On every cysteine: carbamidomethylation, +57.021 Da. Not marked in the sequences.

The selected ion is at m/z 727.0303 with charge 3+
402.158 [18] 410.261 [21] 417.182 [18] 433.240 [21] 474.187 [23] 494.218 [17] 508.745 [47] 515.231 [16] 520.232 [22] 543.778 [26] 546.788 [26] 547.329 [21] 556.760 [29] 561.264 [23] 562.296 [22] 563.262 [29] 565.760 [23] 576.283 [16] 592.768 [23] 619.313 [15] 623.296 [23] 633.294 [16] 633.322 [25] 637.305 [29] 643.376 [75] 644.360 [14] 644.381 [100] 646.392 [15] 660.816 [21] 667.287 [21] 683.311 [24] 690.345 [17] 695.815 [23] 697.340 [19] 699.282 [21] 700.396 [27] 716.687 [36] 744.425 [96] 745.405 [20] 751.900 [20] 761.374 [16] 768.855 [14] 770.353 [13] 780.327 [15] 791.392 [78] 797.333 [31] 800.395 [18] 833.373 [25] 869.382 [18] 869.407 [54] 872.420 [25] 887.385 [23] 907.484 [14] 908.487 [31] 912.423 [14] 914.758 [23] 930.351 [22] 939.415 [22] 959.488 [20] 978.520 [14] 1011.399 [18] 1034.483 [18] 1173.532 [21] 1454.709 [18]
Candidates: {"VYKDSFEFANAYTPLGTQK": "90%"}
Molecular formula: C101H147N23O31
Calculated mass: 2178.0633 Da
Intensity explained: 23%
Bonds covered: 8 of 18
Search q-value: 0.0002
Protein: DUF6298 domain-containing protein (Fjoh_4090, A5FCG5)
Location: 179-197
Species: Flavobacterium johnsoniae
Observed mass: 2178.069 Da
Annotated peaks: [(433.240, "y(4)"), (643.376, "y(6) +PL"), (744.425, "y(7) +T"), (907.484, "y(8) +Y"), (978.520, "y(9) +A"), (546.788, "y(10)++ +N"), (869.407, "b(7)"), (508.745, "b(8)++ +F"), (768.855, "b(13)++"), (592.768, "b(10)-NH3++")]

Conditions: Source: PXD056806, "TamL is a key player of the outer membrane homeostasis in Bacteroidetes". Organism: Flavobacterium johnsoniae. Recorded for this sample: medium: CYE medium. Digestion: trypsin. The experiment used timsTOF Pro as its mass spectrometer.